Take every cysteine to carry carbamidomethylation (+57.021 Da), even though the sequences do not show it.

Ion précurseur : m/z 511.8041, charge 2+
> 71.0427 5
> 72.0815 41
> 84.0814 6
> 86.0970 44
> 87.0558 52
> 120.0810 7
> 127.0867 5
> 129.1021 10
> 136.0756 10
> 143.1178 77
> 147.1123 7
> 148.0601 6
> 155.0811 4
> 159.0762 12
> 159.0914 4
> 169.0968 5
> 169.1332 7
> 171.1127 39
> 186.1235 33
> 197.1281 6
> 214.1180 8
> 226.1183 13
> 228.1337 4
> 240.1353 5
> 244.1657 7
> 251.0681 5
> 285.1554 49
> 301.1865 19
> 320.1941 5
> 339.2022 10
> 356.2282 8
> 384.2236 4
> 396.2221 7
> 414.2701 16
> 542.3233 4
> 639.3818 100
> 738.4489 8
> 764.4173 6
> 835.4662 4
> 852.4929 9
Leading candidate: GLNVPQLGPK (very high, 99%)
Molecular formula: C46H79N13O13
Theoretical neutral mass: 1021.5920 Da
Mass error: +1.6 ppm
Backbone bonds with an ion: 8 of 9
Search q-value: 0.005
Order taken from the database: G1-L2
Peak annotations: y1 147.1123 | y2 244.1657 | y3 301.1865 | y4 414.2701 | y5 542.3233 | y6 639.3818 | y6(2+) 320.1941 | y7 738.4489 | y8 852.4929 | b2 171.1127 | b3 285.1554 | b4 384.2236 | y1-H2O 129.1021 | y8-NH3 835.4662 | a2 143.1178 | a4 356.2282 | internal GP-CO 127.0867 | internal GP 155.0811 | internal VP-CO 169.1332 | internal NV-CO 186.1235 | internal VP 197.1281 | internal NV 214.1180 | internal PQ 226.1183 | internal LN 228.1337 | internal PQL 339.2022 | internal PQLG 396.2221 | immonium V 72.0815 | immonium K-NH3 84.0814 | immonium L/I 86.0970 | immonium N 87.0558

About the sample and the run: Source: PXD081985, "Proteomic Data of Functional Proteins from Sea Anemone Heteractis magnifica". Proteins of the sea anemone Heteractis magnifica tentacle and column were profiled by integrating transcriptome and shotgun proteomics to catalogue venom and functional protein families. This deposit holds tissue proteome runs; the tissues were compared descriptively. The sample: organism: Heteractis magnifica; material: tentacle tissue. The protein sample was treated with trypsin for digestion. Tandem mass spectra were obtained on Q Exactive by means of HCD fragmentation.